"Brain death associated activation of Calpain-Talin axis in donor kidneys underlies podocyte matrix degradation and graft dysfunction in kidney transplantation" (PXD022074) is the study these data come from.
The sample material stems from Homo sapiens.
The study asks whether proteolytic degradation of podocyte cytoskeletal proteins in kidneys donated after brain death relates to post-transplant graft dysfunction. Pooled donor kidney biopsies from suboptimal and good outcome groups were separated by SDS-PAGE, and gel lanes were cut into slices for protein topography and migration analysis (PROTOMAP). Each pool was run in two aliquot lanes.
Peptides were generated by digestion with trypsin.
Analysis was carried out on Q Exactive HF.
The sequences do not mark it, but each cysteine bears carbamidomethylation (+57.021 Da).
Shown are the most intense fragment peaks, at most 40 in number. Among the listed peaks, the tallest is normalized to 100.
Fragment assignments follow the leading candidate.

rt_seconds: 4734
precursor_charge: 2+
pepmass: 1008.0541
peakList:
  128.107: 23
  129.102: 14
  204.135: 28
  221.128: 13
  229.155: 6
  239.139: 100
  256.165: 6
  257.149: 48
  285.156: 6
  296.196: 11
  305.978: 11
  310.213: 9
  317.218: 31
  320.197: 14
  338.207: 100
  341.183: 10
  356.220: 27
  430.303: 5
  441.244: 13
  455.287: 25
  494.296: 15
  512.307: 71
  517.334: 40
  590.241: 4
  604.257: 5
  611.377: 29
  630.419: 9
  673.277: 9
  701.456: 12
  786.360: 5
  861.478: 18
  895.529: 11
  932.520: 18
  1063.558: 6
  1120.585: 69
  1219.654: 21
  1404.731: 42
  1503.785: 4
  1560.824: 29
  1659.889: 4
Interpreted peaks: 338.207 -> b3-H2O, 239.139 -> b2-H2O, 512.307 -> b5, 1120.585 -> y11, 257.149 -> b2, 1404.731 -> y14, 517.334 -> y5, 317.218 -> y3, 611.377 -> b6, 1560.824 -> y16, 204.135 -> y2, 356.220 -> b3, 455.287 -> b4, 128.107 -> a1, 1219.654 -> y12, 932.520 -> y9, 861.478 -> y8, 494.296 -> b5-H2O, 129.102 -> y1-H2O, 701.456 -> y7, 895.529 -> b9, 630.419 -> y6, 285.156 -> int(VGQ), 1063.558 -> y10, 256.165 -> int(VVG), 229.155 -> a2, 430.303 -> y4, 1503.785 -> y15, 1659.889 -> y17
Putative peptide: (ac)-ITVVGVGQVGMACAISILGK
Reliability: 75%
Neutral mass: 2014.094 Da